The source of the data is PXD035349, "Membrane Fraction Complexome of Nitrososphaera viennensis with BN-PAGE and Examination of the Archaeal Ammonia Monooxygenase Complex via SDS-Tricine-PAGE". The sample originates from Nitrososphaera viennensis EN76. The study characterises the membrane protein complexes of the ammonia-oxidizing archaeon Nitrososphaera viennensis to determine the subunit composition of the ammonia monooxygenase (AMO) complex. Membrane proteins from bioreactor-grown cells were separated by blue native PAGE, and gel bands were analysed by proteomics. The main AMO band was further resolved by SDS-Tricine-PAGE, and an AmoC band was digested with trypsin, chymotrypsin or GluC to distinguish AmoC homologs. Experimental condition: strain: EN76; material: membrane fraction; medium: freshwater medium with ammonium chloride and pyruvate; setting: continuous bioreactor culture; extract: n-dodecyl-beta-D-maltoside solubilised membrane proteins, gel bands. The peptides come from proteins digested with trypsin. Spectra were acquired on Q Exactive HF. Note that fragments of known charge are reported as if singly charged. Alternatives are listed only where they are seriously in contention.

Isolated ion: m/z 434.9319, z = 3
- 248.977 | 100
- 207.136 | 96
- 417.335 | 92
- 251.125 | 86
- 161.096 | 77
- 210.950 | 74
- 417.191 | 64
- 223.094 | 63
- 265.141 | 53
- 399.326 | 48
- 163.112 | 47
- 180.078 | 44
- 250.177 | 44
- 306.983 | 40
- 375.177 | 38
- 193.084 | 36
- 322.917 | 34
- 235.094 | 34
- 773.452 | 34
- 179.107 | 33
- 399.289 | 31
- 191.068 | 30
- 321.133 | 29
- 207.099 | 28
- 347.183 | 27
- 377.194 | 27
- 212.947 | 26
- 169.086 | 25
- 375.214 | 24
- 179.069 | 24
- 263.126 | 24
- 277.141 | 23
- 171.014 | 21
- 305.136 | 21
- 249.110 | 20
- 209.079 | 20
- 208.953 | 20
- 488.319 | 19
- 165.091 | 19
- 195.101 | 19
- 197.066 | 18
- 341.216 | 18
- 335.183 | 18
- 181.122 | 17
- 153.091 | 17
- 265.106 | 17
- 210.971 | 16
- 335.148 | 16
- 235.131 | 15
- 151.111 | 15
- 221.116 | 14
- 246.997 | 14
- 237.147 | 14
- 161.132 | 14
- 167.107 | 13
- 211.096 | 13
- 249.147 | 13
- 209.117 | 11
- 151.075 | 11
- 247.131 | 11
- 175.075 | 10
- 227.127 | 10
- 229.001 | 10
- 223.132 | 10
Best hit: unknown